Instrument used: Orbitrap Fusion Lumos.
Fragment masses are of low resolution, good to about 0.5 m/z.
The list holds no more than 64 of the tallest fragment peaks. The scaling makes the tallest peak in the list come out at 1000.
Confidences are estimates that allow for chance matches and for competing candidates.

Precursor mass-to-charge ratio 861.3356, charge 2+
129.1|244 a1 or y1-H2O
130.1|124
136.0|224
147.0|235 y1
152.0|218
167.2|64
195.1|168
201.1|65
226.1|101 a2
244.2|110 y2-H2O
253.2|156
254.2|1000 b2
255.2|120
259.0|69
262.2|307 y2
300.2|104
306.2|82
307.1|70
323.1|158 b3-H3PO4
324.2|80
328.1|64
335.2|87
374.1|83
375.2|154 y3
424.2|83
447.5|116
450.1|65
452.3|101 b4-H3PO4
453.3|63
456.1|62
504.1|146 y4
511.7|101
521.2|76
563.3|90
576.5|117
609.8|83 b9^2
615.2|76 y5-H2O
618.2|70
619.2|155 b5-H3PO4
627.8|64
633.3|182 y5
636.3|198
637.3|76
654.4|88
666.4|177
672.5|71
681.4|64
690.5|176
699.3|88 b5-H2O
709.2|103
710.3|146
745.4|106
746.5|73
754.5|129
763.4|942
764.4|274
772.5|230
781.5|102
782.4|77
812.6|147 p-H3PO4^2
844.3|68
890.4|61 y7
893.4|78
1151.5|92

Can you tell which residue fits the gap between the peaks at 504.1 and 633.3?
A difference of 129.2 is observed; it matches glutamate (E), residue mass 129.0.

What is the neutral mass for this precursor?
Take the m/z, subtract 1.00728, multiply what remains by 2, and you get 1720.657 Da.

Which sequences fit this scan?
1. RPS[+79.9663]ES[+79.9663]DKEEELDK | high, 99%

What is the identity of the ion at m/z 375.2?
The ion observed at m/z 375.2 is y3. It represents the last 3 residues (LDK), charge 1+.